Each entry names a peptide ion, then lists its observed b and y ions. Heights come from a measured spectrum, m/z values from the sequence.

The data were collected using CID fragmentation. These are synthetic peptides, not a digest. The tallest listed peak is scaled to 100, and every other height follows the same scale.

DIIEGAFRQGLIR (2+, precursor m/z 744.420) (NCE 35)
229.12 1 b2
342.20 2 b3
458.31 3 y4
480.79 2 y8++
509.30 47 y9++
573.82 2 y10++
586.37 5 y5
630.36 4 y11++
686.91 100 y12++
902.47 4 b8
1030.53 1 b9
1087.55 2 b10
1200.64 4 b11
1313.72 13 b12

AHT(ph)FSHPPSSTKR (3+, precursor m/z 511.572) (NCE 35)
175.12 7 y1
209.10 19 b2
289.67 1 y5++
338.19 7 y6++
381.14 7 b6++
386.72 100 y7++
390.12 4 b3
404.26 8 y3
429.67 3 b7++
455.25 17 y8++
478.19 4 b8++
491.29 14 y4
498.76 13 y9++
537.19 2 b4
572.30 19 y10++
578.33 4 y5
615.75 1 b11++
624.22 2 b5
662.81 27 y11++
675.38 14 y6
679.80 5 b12++
731.34 2 y12++
761.28 13 b6
772.43 15 y7
858.33 2 b7

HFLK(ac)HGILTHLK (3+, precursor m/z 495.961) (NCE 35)
143.07 1 b2++
147.11 9 y1
199.13 3 y3++
199.61 1 b3++
260.20 13 y2
285.13 28 b2
306.20 2 y5++
353.20 70 b5++
362.74 2 y6++
381.71 69 b6++
391.25 10 y7++
397.26 10 y3
398.22 5 b3
438.25 74 b7++
459.78 33 y8++
498.30 1 y4
544.83 9 y9++
545.31 17 b9++
568.32 25 b4
601.37 57 y10++
611.39 57 y5
613.84 47 b10++
670.39 88 b11++
674.91 100 y11++
705.38 20 b5
724.47 17 y6
762.40 6 b6
781.49 68 y7
875.49 2 b7
918.55 7 y8
988.57 3 b8
1089.62 5 b9

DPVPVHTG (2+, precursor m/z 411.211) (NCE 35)
213.09 8 b2
255.64 2 y5++
305.17 14 y6++
312.16 51 b3
314.15 2 y3
353.70 5 y7++
373.70 7 b7++
508.28 1 b5
510.27 100 y5
609.34 9 y6
645.34 2 b6

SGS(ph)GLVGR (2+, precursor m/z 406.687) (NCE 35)
145.06 8 b2
175.12 11 y1
222.65 9 y4++
232.14 58 y2
251.16 3 y5++
312.06 9 b3
331.21 100 y3
334.66 4 y6++
363.17 5 y7++
369.08 3 b4
444.29 9 y4
482.16 24 b5
501.31 21 y5
581.23 14 b6
638.25 4 b7
668.31 10 y6
725.33 1 y7

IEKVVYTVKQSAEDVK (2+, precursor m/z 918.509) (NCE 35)
361.21 7 y3
371.23 4 b3
452.74 20 y8++
470.30 36 b4
490.25 9 y4
552.80 3 y10++
561.29 6 y5
569.37 30 b5
594.85 4 b10++
634.33 1 y11++
648.32 44 y6
683.86 4 y12++
732.43 30 b6
733.40 28 y13++
738.41 1 b13++
776.38 27 y7
795.92 66 b14++
797.45 100 y14++
833.48 13 b7
845.46 68 b15++
861.97 20 y15++
904.47 32 y8
932.55 21 b8
1003.54 18 y9
1060.64 10 b9
1104.59 51 y10
1188.70 10 b10
1267.65 75 y11
1275.73 4 b11
1346.77 4 b12
1366.72 51 y12
1465.79 13 y13
1475.81 11 b13
1590.84 36 b14
1593.88 4 y14
1689.91 6 b15

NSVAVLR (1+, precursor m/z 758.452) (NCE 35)
288.20 13 y2
301.15 57 b3
372.19 98 b4
387.27 10 y3
458.31 18 y4
471.26 100 b5
557.38 23 y5
584.34 87 b6
644.41 14 y6